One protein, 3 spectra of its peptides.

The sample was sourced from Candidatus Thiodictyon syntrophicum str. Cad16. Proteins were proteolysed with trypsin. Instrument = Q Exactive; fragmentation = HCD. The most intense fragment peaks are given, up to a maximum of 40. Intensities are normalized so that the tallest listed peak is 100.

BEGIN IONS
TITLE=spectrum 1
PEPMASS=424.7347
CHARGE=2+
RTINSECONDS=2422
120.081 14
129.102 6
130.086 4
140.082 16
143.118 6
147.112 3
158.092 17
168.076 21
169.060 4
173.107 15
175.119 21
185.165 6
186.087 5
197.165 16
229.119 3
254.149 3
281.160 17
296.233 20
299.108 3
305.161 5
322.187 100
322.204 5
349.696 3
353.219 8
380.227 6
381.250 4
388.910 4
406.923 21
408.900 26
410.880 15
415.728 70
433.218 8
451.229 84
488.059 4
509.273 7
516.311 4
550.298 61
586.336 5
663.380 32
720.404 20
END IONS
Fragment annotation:
immonium F	120.081
a2	158.092
b2-H2O	168.076
b2-NH3	169.060
y1	175.119
b2	186.087
VE internal	229.119
b3-H2O	281.160
y2-NH3	305.161
y2	322.187
b4-H2O	380.227
precursor-H2O++	415.728
y3-H2O	433.218
y3	451.229
b5-H2O	509.273
y4	550.298
y5	663.380
y6	720.404
Suggested sequence: QGLVEFR (confidence 0.99)

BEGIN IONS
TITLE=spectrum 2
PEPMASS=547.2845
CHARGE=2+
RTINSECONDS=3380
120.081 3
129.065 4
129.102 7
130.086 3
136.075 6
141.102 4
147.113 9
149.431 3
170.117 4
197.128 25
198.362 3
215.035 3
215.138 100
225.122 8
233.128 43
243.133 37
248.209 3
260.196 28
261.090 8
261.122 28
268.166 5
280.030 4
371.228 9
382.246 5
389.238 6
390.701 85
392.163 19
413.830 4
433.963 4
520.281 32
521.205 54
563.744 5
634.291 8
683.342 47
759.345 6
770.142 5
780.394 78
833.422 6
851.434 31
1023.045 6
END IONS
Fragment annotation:
y1-H2O	129.102
y1-NH3	130.086
immonium Y	136.075
y1	147.113
a2	215.138
b2-H2O	225.122
PY-CO internal	233.128
b2	243.133
y2	260.196
ME internal	261.090
PY internal	261.122
y3-H2O	371.228
y3	389.238
y6++	390.701
PYM internal	392.163
y4	520.281
PYME internal	521.205
PYMEI internal	634.291
y5	683.342
y6	780.394
y7-H2O	833.422
y7	851.434
Suggested sequence: ELAPYMEIK (confidence 0.99)

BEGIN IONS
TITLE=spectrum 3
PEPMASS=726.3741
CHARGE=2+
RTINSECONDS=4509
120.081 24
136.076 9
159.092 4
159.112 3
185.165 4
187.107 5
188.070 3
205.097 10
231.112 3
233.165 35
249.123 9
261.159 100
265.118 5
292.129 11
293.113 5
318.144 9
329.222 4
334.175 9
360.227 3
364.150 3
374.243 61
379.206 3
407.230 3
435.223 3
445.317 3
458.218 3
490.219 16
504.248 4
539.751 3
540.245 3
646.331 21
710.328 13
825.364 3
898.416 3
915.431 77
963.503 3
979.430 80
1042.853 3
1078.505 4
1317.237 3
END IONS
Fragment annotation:
immonium F	120.081
GF internal	205.097
a2	233.165
b2	261.159
FLV internal	360.227
b3	374.243
y3	379.206
y9-CH4SO++	458.218
y9++	490.219
y10++	539.751
y6-CH4SO	646.331
y6	710.328
y9-CH4SO	915.431
y9	979.430
y10	1078.505
Suggested sequence: LFLVPGDSPM[Oxidation]GFR (confidence 0.99)

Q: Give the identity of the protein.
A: IMP dehydrogenase (THSYN_23450, A0A2K8UDF0).

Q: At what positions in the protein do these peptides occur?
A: ELAPYMEIK (113-121), LFLVPGDSPMGFR (522-534), QGLVEFR (861-867).

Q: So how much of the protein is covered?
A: 29 of the 1131 residues, or 3%.